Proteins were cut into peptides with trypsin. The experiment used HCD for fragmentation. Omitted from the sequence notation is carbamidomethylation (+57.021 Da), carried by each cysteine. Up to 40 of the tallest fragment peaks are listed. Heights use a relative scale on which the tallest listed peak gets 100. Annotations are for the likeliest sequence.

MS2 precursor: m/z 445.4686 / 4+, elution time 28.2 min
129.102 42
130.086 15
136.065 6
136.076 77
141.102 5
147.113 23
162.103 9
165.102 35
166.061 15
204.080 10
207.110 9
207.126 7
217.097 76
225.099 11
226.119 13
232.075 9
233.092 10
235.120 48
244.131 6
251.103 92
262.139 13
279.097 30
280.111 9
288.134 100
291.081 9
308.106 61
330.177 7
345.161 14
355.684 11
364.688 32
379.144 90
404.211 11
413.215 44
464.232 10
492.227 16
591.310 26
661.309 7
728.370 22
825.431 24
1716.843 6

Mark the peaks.
147.113 (y1); 262.139 (y2); 591.310 (y5); 728.370 (y6); 364.688 (y6 2+); 825.431 (y7); 413.215 (y7 2+); 308.106 (b2); 379.144 (b3); 492.227 (b4); 129.102 (y1-H2O); 130.086 (y1-NH3); 244.131 (y2-H2O); 355.684 (y6-H2O 2+); 404.211 (y7-H2O 2+); 280.111 (a2); 464.232 (a4); 204.080 (int(CA-CO)); 207.126 (int(PH-CO)); 225.099 (int(HS)); 232.075 (int(CA)); 235.120 (int(PH)); 251.103 (int(DY-CO)); 279.097 (int(DY)); 330.177 (int(SNK)); 345.161 (int(CAL)); 136.076 (immonium Y)

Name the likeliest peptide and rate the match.
FCALIDYAPHSNKDK (prob. 0.99)

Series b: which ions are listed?
b2, b3 and b4.

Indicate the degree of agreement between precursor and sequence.
The calculated m/z equals 445.4687; accordingly, the error equals -0.3 ppm.